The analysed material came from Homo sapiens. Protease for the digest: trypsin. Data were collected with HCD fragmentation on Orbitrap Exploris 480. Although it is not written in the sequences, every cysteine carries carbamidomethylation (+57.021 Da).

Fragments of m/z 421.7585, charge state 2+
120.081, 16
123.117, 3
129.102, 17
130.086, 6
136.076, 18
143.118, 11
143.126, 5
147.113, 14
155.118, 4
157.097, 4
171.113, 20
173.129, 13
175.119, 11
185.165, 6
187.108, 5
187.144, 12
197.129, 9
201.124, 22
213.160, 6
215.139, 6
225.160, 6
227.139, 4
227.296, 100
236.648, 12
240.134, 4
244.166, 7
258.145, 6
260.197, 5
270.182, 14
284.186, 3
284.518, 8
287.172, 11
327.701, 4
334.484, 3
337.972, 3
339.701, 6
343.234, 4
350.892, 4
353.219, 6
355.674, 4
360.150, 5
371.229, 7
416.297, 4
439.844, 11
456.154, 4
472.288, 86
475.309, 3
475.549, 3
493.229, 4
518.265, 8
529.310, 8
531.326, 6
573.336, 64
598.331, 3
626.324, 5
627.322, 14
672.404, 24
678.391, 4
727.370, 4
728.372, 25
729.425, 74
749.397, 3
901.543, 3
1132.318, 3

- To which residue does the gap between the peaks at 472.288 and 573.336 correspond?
  Gap: 101.048 | Match: threonine (T) | Residue mass: 101.048

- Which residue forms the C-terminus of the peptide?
  Arginine, R.

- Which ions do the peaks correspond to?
  175.119 = y1+ +R, 472.288 = y4+ +PTV, 236.648 = y4++, 573.336 = y5+ +T, 287.172 = y5++, 672.404 = y6+ +V, 729.425 = y7+ +G, 171.113 = b2+ +LG, 270.182 = b3+ +V, 371.229 = b4+ +T, 327.701 = y6-H2O++, 353.219 = b4-H2O+, 143.118 = a2+, 343.234 = a4+, 129.102 = internal GV-CO, 157.097 = internal GV, 173.129 = internal VT-CO, 201.124 = internal VT, 240.134 = internal GVT-H2O, 258.145 = internal GVT

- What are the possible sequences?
  LGVTPTVR (98%)

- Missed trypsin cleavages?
  None present.